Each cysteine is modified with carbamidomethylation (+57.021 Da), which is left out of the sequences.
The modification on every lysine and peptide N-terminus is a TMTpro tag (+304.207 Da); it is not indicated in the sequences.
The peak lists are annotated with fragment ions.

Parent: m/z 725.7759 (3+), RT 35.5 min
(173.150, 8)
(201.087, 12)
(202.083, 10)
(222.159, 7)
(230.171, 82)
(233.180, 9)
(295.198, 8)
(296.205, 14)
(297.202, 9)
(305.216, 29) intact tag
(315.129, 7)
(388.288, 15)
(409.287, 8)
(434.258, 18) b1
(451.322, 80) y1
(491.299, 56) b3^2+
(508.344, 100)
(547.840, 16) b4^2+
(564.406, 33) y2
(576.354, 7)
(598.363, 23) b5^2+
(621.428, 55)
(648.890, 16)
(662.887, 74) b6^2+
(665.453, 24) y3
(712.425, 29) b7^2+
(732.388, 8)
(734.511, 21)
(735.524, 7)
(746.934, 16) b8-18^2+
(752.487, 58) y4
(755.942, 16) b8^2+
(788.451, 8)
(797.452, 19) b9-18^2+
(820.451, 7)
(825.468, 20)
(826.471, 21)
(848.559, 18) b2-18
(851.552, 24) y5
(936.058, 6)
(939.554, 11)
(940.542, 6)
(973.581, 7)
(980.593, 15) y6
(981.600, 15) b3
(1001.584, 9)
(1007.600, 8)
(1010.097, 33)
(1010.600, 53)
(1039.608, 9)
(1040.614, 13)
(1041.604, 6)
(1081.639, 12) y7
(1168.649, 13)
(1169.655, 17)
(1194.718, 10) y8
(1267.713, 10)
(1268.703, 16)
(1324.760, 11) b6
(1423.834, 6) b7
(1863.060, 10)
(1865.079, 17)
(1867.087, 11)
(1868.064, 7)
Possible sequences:
1. EKDLTEVSTLK | 0.99
Modified residues: only the fixed ones
Precursor mass error: +3.6 ppm
Backbone bonds with an ion: 9 of 10
Organism: Mus musculus

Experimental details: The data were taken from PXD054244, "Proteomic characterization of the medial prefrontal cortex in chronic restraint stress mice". Species: Mus musculus. Recorded for this sample: material: medial prefrontal cortex. Proteolysis: trypsin. What were the spectra measured on? Orbitrap Fusion Lumos.